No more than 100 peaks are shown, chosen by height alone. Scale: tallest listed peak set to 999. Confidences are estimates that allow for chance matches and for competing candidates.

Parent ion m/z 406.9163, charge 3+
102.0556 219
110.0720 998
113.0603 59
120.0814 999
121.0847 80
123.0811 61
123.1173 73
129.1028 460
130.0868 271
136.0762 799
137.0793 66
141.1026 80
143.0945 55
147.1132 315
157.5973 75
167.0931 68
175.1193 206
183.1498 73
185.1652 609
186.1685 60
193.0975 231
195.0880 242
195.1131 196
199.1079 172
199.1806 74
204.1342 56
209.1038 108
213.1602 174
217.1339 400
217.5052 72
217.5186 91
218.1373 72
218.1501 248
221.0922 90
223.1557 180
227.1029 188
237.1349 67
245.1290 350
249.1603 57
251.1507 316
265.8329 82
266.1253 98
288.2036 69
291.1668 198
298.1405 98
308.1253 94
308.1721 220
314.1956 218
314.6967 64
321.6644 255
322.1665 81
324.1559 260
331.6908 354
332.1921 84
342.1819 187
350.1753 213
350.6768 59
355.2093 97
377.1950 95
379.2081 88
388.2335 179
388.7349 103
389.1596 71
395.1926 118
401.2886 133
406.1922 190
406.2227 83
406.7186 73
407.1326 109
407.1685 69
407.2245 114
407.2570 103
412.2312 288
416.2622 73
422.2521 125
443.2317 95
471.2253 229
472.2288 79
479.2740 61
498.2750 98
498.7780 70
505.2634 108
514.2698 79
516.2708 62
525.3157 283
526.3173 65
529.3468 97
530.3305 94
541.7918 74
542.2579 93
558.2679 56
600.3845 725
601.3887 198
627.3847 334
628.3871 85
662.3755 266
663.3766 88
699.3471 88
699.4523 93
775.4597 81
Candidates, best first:
1. K[+114.0429]VHLPELLR, probability 0.90
Modified residues: a diglycine remnant of ubiquitin on K1; Matched intensity: 14%; Backbone bonds with an ion: 6 of 8; Organism: Homo sapiens; Neutral mass: 1217.727 Da
Peaks accounted for: immonium E at 102.0556 | immonium H at 110.0720 | y(1) at 175.1193 | y(2) at 288.2036 | y(5)²⁺ at 314.1956 | y(5)²⁺ iso1 at 314.6967 | y(3) at 401.2886 | b(3) at 479.2740 | y(4) at 530.3305 | y(5) at 627.3847 | y(5) iso1 at 628.3871
Probably co-isolated: FPPEASGYLHIGHAK/4 at m/z 406.71, with y(1) at 147.1132 | y(2) at 218.1501 | b(2) at 245.1290 | b(3) at 342.1819 | y(3) at 355.2093 | y(4) at 412.2312 | b(4) at 471.2253 | y(5) at 525.3157 | b(5) at 542.2579 | y(6) at 662.3755 | y(7) at 775.4597

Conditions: Taxonomy: Homo sapiens. Sample details: strain: U2OS; material: cells; treatment: MG132 (proteasome inhibitor); dose: 10 µM; time: 4 h; medium: DMEM with 10% fetal bovine serum; extract: diGly (K-ε-GG) antibody enrichment; fraction: pool P1. enzyme=trypsin. Instrument used: Q Exactive. Fragmentation used: HCD.